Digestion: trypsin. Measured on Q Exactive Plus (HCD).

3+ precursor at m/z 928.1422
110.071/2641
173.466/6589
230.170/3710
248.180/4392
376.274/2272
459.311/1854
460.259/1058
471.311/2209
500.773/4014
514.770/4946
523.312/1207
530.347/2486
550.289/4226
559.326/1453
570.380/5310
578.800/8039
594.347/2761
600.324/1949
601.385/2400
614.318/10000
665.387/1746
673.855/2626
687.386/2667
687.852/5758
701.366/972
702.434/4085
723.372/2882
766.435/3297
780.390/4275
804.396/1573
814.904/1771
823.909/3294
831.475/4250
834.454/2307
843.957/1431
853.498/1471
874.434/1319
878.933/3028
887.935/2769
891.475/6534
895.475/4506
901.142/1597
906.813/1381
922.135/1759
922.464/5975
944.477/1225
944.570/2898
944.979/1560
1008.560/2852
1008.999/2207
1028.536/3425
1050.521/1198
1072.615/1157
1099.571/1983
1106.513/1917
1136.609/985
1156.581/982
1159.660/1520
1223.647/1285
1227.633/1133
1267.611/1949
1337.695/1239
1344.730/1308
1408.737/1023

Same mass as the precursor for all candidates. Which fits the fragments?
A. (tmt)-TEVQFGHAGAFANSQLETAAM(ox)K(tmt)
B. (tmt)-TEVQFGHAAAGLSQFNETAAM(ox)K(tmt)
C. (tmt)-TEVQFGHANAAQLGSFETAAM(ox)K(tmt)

Option A.

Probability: 99%
Fragment assignments: 110.071 immonium H, 230.170 cleaved tag, 376.274 y1, 459.311 y2-CH4SO, 460.259 b2, 514.770 b7++, 523.312 y2, 530.347 y3-CH4SO, 550.289 b8++, 559.326 b3, 578.800 b9++, 594.347 y3, 601.385 y4-CH4SO, 614.318 b10++, 665.387 y4, 687.386 b4, 687.852 b11++, 702.434 y5-CH4SO, 723.372 b12++, 766.435 y5, 780.390 b13++, 814.904 b14-H2O++, 823.909 b14++, 831.475 y6-CH4SO, 834.454 b5, 878.933 b15-H2O++, 887.935 b15++, 891.475 b6, 895.475 y6, 906.813 p-CH4SO+++, 922.135 p-H2O+++, 922.464 p-NH3+++, 944.477 b16++, 944.979 b16++ iso1, 1008.560 y7, 1008.999 b17++, 1028.536 b7, 1050.521 b18-H2O++, 1072.615 y8-CH4SO, 1099.571 b8, 1136.609 y8, 1156.581 b9, 1223.647 y9, 1227.633 b10, 1337.695 y10, 1344.730 y11-CH4SO, 1408.737 y11